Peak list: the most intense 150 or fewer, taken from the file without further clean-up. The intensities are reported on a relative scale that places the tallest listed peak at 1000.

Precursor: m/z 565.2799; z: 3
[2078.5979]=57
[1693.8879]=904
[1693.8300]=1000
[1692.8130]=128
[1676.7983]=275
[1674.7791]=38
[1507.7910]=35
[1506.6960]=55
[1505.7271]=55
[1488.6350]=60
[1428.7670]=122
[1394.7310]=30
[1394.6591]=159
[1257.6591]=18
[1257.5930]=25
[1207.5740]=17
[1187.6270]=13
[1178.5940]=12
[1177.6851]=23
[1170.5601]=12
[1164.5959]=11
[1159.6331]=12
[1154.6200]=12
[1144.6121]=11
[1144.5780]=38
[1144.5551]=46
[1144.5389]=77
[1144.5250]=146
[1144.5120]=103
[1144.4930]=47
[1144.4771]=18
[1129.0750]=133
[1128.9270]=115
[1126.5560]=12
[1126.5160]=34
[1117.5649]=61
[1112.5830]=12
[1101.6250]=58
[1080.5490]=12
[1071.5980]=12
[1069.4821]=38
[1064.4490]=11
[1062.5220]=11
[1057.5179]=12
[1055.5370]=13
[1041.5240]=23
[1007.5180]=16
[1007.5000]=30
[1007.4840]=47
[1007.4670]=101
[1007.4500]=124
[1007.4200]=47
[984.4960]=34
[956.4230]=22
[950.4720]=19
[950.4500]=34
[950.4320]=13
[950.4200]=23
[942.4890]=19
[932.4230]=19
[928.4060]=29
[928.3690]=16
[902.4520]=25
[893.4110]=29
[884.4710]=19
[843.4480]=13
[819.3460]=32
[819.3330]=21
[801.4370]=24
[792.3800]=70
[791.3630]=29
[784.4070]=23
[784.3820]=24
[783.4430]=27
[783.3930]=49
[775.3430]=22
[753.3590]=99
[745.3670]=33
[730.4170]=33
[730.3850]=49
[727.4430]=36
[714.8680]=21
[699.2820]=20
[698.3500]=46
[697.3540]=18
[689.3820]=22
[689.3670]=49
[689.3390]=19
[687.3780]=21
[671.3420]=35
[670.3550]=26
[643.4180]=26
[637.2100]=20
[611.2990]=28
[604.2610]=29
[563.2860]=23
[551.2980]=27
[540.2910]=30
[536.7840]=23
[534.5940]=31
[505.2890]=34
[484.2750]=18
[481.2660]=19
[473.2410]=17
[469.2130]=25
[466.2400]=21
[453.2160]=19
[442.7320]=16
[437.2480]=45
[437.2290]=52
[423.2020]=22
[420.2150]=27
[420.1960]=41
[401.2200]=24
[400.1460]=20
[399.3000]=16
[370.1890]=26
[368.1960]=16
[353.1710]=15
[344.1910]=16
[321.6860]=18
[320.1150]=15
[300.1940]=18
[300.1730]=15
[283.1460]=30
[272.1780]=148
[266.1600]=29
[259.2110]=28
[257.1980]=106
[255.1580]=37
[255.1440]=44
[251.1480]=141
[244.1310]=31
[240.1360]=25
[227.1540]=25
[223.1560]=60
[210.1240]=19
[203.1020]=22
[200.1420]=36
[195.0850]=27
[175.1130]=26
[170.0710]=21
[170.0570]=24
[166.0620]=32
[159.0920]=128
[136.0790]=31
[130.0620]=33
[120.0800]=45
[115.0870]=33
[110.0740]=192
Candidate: WLHIHGGTCSRQELG, 0.99
Modified residues: none
Precursor mass error: +1.4 ppm
Intensity explained: 33%
Cleavages seen: 9 of 14
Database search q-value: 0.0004
Protein's organism: Homo sapiens
Order not fixed by the main ion series: W1-L2, S10-E13, L14-G15
Annotation: 1693.8300 [precursor] | 110.0740 [imm(H)] | 1394.6591 [y13] | 272.1780 [a2] | 159.0920 [imm(W)] | 1007.4500 [y10] | 1144.5120 [y11] | 753.3590 [b13++] | 792.3800 [y7] | 1505.7271 [b13] | 437.2290 [b3] | 689.3670 [y6] | 783.3930 [b7-H2O] | 671.3420 [y6-H2O] | 1126.5160 [y11-H2O] | 950.4500 [y9] | 745.3670 [y14-H2O++] | 893.4110 [y8] | 902.4520 [b8] | 1257.5930 [y12] | 775.3430 [y7-NH3] | 687.3780 [b5] | 932.4230 [y9-H2O] | 442.7320 [b8-H2O++] | 344.1910 [b5++] | 300.1730 [b2]

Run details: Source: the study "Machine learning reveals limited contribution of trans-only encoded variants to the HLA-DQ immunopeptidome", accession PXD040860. The analysed material came from Homo sapiens. Recorded for this sample: run type: fraction series; strain: IHW09090; material: HLA-homozygous B lymphoblastoid cells; medium: RPMI with 15% fetal bovine serum and sodium pyruvate; extract: HLA-DQ-bound peptides (SPVL3 antibody affinity eluate); fraction: RP-HPLC fraction 20. The peptides were not produced by a protease digestion step. The peptides were measured on TripleTOF 5600.